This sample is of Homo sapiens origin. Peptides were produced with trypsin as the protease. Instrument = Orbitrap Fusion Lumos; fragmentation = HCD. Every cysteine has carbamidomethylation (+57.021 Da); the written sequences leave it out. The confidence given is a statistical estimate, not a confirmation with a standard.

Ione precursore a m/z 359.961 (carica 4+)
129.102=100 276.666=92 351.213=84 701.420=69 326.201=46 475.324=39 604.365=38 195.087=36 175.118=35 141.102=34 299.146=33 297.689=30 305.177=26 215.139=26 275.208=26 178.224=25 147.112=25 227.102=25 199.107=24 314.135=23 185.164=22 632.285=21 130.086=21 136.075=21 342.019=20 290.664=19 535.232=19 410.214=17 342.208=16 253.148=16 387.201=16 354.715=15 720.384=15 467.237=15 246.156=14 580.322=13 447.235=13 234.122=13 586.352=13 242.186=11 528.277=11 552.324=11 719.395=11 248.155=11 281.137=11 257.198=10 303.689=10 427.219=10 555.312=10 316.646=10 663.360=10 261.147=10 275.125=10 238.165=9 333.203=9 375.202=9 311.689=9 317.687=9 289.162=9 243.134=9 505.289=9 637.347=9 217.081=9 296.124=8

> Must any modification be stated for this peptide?
Modified: yes (a diglycine remnant of ubiquitin on K4).

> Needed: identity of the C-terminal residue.
K, that is, lysine.

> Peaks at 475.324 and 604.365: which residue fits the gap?
A residue mass of 129.043, that of glutamate (E), matches the observed gap of 129.041.

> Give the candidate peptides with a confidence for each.
HGSK(gg)LVPESLKK
Posterior probability: 0.99

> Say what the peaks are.
129.102: y1-H2O, 130.086: y1-NH3, 147.112: y1, 195.087: b2, 238.165: y4^2+, 257.198: y2-H2O, 275.208: y2, 296.124: internal PES-H2O, 314.135: internal PES, 342.208: y6-H2O^2+, 351.213: y6^2+, 387.201: internal GSK(gg), 427.219: internal PESL, 475.324: y4, 555.312: internal PESLK, 586.352: y5-H2O, 604.365: y5, 637.347: b5, 701.420: y6

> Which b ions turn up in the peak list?
b2 and b5.

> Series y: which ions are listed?
y1, y2, y4, y5 and y6.